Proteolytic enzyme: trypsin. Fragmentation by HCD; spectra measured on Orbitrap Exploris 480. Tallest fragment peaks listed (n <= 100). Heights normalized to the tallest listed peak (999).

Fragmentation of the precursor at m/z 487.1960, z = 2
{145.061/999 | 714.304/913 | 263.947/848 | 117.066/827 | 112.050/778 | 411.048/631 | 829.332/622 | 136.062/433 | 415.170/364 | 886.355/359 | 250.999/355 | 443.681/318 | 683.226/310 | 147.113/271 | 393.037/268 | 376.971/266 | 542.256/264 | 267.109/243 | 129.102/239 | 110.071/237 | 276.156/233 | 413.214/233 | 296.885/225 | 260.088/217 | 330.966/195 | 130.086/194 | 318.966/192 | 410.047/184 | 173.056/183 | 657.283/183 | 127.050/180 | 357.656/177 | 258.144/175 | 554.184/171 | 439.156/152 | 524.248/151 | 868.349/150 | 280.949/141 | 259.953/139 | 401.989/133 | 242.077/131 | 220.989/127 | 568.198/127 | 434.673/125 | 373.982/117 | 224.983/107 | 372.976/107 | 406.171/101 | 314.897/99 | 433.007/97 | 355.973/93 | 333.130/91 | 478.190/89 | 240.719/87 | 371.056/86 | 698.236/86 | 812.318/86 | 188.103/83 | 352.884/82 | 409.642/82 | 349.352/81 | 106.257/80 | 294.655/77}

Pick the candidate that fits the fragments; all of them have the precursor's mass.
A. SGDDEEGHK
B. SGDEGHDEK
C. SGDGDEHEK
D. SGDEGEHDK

C
Series b and y, matched ions: 9 for A, 11 for B, 14 for C and 9 for D.

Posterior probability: 99%
Fragment ions: {"immonium H": 110.071, "a(2)": 117.066, "b(2)-H2O": 127.050, "y(1)-H2O": 129.102, "y(1)-NH3": 130.086, "b(2)": 145.061, "y(1)": 147.113, "int(GD)": 173.056, "b(3)-H2O": 242.077, "y(2)-H2O": 258.144, "b(3)": 260.088, "int(EH)": 267.109, "y(2)": 276.156, "y(6)++": 357.656, "y(3)": 413.214, "y(7)++": 415.170, "y(8)-H2O++": 434.673, "int(GDEH)": 439.156, "y(8)++": 443.681, "parent-H2O++": 478.190, "y(4)-H2O": 524.248, "y(4)": 542.256, "y(5)": 657.283, "b(7)": 698.236, "y(6)": 714.304, "y(7)": 829.332, "y(8)-H2O": 868.349, "y(8)": 886.355}